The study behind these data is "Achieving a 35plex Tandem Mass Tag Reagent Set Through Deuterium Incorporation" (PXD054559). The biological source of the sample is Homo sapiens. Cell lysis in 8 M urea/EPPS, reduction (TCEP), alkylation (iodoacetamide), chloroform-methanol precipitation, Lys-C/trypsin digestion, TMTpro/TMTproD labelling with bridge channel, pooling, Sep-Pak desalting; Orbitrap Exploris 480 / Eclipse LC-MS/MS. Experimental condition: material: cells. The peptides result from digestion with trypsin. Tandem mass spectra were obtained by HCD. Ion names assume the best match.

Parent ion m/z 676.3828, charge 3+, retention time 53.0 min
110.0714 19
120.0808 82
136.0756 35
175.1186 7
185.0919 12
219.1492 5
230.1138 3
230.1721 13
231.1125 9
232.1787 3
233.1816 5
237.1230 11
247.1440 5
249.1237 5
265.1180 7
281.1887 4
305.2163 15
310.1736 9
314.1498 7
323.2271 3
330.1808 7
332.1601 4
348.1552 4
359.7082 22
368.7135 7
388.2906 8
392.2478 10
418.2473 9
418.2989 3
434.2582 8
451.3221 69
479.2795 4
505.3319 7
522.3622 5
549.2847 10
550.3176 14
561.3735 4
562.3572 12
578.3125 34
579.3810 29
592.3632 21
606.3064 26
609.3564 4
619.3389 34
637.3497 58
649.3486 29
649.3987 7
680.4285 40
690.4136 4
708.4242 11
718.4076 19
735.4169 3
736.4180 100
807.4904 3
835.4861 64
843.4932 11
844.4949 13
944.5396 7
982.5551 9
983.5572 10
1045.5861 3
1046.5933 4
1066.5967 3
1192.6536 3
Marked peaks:
120.08 F immonium
136.08 Y immonium
219.15 internal VF-CO
230.11 internal TQ
231.11 internal FT-H2O
237.12 internal TY-CO
247.14 internal VF
249.12 internal FT
265.12 internal TY
305.22 whole tag
392.25 b1
451.32 y1
479.28 b2
550.32 b3
561.37 y2-H2O
562.36 y2-NH3
579.38 y2
609.36 a4
619.34 b4-H2O
637.35 b4
680.43 y3
708.42 a5
718.41 b5-H2O
736.42 b5
807.49 a6
835.49 b6
843.49 y4
944.54 y5
982.56 b7
983.56 b7 13C
1045.59 y6
1046.59 y6 13C
1192.65 y7
Putative peptide: (tmtpro)-SSASVVFTTYTQK(tmtpro)
Match confidence: confident
Not ruled out: none close
Modifications: a TMTpro tag on the N-terminus and a TMTpro tag on K13
Calculated monoisotopic mass: 2026.1232 Da
Matched intensity: 69%
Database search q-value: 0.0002
Protein: Golgi to ER traffic protein 4 homolog (GET4, Q7L5D6)
Position in protein: 210-222
Precursor neutral mass: 2026.127 Da